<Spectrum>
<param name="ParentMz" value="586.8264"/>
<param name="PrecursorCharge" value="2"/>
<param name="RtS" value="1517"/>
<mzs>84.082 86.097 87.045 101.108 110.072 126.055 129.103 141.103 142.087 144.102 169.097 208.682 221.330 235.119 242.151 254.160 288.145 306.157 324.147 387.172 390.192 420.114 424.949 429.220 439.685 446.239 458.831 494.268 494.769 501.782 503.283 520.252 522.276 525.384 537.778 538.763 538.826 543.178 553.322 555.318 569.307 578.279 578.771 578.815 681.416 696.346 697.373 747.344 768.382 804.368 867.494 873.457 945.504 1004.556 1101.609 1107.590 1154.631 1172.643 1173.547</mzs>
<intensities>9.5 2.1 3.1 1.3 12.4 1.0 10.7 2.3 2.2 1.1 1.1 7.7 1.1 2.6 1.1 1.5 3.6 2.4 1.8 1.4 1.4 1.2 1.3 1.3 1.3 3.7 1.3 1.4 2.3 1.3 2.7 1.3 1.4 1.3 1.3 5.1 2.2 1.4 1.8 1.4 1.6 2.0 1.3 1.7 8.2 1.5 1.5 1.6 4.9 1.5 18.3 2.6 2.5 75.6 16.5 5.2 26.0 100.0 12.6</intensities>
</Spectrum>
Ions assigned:
553.322,y4+
681.416,y5+ +K
867.494,y6+ +W
1004.556,y7+ +H
1101.609,y8+ +P
169.097,b2+ +AP
306.157,b3+ +H
242.151,y2-H2O+
494.268,y7-NH3++
288.145,b3-H2O+
141.103,a2+
1172.643,p+
84.082,Imm-K-NH3
86.097,Imm-L/I
101.108,Imm-K
110.072,Imm-H
Suggested sequence: APHWKRHQL (firm, 99%)
Chemical formula: C54H81N19O11
Intensity explained: 66%
Cleavages seen: 5 of 8
Source protein: Zinc finger protein 770 (ZNF770, Q6IQ21)
Protein positions: 665-673
Protein's organism: Homo sapiens

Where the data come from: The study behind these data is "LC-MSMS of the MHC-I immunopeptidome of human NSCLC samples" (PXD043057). The sample analysed here came from Homo sapiens. The sample: material: lung tumor tissue; clinical group: non-small cell lung carcinoma; extract: MHC class I immunoprecipitation (W6/32), eluted peptides. Was there a digestion step? No, the peptides were measured without protease treatment. Instrument | orbitrap.